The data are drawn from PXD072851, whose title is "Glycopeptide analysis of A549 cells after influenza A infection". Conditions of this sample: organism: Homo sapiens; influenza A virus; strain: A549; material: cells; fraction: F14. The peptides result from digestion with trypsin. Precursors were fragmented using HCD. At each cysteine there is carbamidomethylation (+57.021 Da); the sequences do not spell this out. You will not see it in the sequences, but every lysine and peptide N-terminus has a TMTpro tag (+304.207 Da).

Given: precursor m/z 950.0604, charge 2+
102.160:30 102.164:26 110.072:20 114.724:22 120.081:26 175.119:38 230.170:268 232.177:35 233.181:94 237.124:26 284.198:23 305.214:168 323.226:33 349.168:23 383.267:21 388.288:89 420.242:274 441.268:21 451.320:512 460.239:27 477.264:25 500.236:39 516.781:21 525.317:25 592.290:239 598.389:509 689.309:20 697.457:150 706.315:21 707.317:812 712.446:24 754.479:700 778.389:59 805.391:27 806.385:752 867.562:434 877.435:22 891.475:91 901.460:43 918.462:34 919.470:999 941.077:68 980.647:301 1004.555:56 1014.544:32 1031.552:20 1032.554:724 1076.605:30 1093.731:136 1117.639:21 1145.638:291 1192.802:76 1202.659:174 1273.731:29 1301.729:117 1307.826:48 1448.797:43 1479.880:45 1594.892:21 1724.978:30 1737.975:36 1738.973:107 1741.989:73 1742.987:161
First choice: DGDDVIIIGVFK
Assignment confidence: very strong
Mass error: +2.8 ppm; Bonds covered: 11 of 11; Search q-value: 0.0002; Order not fixed by the main ion series: none
Peak annotations: F immonium (120.081), internal-IIG (284.198), tag ion (305.214), internal-IIGV (383.267), b1 (420.242), internal-DVII (441.268), y1 (451.320), b2 (477.264), b3 (592.290), y2 (598.389), b4-H2O (689.309), y3 (697.457), b4 (707.317), y4 (754.479), a5 (778.389), b5 (806.385), y5 (867.562), a6 (891.475), b6-H2O (901.460), b6 (919.470), y6 (980.647), a7 (1004.555), b7-H2O (1014.544), b7 (1032.554), y7 (1093.731), a8 (1117.639), b8 (1145.638), y8 (1192.802), b9 (1202.659), a10 (1273.731), b10 (1301.729), y9 (1307.826), b11 (1448.797), y11 (1479.880)